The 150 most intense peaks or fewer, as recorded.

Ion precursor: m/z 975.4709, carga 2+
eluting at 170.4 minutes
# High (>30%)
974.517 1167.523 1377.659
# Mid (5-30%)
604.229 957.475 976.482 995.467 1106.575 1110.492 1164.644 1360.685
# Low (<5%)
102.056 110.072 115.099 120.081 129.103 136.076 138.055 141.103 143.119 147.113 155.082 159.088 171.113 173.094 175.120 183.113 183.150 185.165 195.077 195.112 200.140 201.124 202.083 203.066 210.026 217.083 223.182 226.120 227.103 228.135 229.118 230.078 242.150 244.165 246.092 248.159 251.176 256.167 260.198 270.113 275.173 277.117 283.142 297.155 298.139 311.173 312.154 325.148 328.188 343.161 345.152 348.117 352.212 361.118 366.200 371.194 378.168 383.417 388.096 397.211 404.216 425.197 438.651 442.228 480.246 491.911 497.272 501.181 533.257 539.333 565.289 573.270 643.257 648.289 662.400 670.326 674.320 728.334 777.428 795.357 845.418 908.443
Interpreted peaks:
  147.113 y1 +K
  275.173 y3 +GA
  404.216 y4 +E
  533.257 y5 +E
  648.289 y6 +D
  795.357 y7 +F
  908.443 y8 +L
  995.467 y9 +S
  1110.492 y10 +D
  1167.523 y11 +G
  1377.659 y13 +PI
  328.188 b3 +VLD
  442.228 b4 +N
  573.270 b5 +M
  670.326 b6 +P
  129.103 y1-H2O
  200.140 y2-H2O
  201.124 y2-NH3
  185.165 a2
  143.119 internal-IG-CO
  171.113 internal-IG
  202.083 internal-DN-CO
  203.066 internal-DS
  229.118 internal-LD
  230.078 internal-DN
  246.092 internal-NM
  343.161 internal-LDN
  361.118 internal-DNM
  102.056 immonium E
  120.081 immonium F
Candidate: VLDNMPIGDSLFDEEGAK
Probability: 90%
Mods: none
Chemical formula: C84H132N20O31S
Matched intensity: 43%
Protein: Phosphoglycerate kinase (BN1205_009660, B9QI15)
Order not fixed by the main ion series: V1-D3, G16-A17

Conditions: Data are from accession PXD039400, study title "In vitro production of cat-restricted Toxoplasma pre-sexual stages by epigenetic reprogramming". Species listed for the study: Homo sapiens and Toxoplasma gondii RH. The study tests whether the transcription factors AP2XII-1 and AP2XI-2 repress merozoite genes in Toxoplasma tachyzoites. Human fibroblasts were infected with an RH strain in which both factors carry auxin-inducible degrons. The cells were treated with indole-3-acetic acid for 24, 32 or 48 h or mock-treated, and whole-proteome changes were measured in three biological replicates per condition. Digest: trypsin. Instrument: Q Exactive HF.